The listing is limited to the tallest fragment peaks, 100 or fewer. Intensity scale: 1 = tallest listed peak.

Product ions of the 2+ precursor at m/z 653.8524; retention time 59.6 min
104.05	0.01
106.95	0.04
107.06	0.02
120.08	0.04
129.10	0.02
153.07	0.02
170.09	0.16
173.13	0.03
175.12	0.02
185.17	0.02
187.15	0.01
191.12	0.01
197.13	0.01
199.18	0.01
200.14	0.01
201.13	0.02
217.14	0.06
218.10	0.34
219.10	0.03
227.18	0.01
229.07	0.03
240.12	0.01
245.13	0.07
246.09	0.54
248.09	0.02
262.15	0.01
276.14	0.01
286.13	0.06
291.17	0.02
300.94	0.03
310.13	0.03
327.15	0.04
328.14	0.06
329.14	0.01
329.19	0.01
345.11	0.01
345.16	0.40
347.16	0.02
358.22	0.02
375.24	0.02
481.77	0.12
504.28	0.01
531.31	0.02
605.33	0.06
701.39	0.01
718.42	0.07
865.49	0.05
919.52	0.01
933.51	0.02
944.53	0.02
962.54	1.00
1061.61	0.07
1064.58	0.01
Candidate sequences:
- NMVPFLTELSR (confident)
Chemical formula: C58H95N15O17S; Calculated mass: 1305.6751 Da; Precursor mass error: +11.6 ppm; Explained intensity: 83%; Bonds covered: 9 of 10; Protein match: Bacteriocin immunity protein (KII88_04695, A0AB35FZ65); Protein positions: 65-75
Assignments: y8 at 962.54 | b2 at 246.09 | b3 at 345.16 | a2 at 218.10 | y8++ at 481.77 | y9 at 1061.61 | y6 at 718.42 | int(PF) at 245.13 | y5 at 605.33 | int(PF-CO) at 217.14 | b3-NH3 at 328.14 | y7 at 865.49 | Imm-F at 120.08 | b3-H2O at 327.15 | int(LS-CO) at 173.13 | b2-NH3 at 229.07 | y1 at 175.12 | y8-H2O at 944.53 | y3-NH3 at 358.22 | int(LS) at 201.13 | y3 at 375.24 | y9++ at 531.31 | y6-NH3 at 701.39 | int(VP) at 197.13 | y4 at 504.28 | Imm-M at 104.05 | y2 at 262.15

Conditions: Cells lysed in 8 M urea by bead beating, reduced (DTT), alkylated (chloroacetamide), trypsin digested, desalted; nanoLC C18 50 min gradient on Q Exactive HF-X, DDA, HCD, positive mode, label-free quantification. The sample: material: bacterial cells; medium: meat simulation medium; time: exponential growth phase. enzyme=trypsin. The spectra come from Q Exactive HF-X, and fragmentation was by HCD.